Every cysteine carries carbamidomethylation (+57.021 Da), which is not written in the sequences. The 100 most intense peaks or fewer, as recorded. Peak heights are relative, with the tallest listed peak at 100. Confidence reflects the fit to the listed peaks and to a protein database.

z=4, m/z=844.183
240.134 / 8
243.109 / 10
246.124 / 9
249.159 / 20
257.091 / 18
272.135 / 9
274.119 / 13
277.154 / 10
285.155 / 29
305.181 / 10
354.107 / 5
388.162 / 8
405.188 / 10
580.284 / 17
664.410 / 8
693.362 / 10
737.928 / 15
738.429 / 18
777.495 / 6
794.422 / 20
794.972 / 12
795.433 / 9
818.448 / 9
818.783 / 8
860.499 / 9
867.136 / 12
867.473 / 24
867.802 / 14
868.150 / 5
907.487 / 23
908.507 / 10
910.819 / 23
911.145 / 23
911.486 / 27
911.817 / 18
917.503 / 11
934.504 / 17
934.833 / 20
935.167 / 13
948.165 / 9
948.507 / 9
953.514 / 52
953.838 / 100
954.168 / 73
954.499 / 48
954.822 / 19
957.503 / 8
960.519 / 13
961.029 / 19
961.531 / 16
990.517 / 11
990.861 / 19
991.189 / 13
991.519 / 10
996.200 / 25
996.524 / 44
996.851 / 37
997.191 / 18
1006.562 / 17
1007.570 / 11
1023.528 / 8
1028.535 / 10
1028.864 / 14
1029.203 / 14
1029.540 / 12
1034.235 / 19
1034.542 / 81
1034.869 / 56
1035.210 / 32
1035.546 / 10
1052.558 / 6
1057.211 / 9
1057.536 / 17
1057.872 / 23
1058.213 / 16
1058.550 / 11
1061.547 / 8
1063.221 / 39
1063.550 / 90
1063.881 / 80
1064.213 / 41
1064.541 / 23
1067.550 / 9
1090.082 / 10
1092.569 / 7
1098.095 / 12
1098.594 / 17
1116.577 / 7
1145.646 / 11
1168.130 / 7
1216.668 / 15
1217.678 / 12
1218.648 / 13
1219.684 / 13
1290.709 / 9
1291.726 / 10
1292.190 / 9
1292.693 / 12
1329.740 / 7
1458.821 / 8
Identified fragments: 580.284 y5 | 693.362 y6 +L | 794.422 y7 +T | 907.487 y8 +I | 1006.562 y9 +V | 737.928 y13(2+) | 960.519 y17(2+) | 1098.095 y19(2+) +QF | 867.136 y22(3+) +FTR | 910.819 y23(3+) +M | 934.504 y24(3+) +A | 953.514 y25(3+) +G | 996.200 y26(3+) +Q | 1063.221 y28(3+) +SN | 274.119 b2 +WS | 388.162 b3 +N | 272.135 y2-NH3 | 1145.646 y10-NH3 | 1216.668 y11-NH3 | 1329.740 y12-NH3 | 908.507 y16-NH3(2+) | 246.124 a2 | 738.429 y13(2+)+i | 867.473 y22(3+)+i | 867.802 y22(3+)+2i | 934.833 y24(3+)+i | 935.167 y24(3+)+2i | 961.029 y17(2+)+i | 961.531 y17(2+)+2i | 1007.570 y9+i | 1063.550 y28(3+)+i | 1063.881 y28(3+)+2i | 1064.213 y28(3+)+3i | 1098.594 y19(2+)+i | 1217.678 y11-NH3+i
Leading candidate: WSNQGAMFTRQFSNMLQLARVITLGAYNR (confident, 99%)
Chemical formula: C149H233N45O41S2
Monoisotopic mass: 3372.6972 Da
Matched intensity: 39%
Cleavages seen: 15 of 28
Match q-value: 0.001
Taxon: Bacillus subtilis
Stretches of unproven order: F8-R10, Q11-F12, S13-L16, Q17-R20, G25-R29

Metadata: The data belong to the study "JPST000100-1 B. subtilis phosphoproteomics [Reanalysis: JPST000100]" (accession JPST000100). The sample originates from Bacillus subtilis. Sample conditions: extract: phosphopeptide enrichment. The enzyme used for digestion was trypsin. Which instrument? TripleTOF 5600.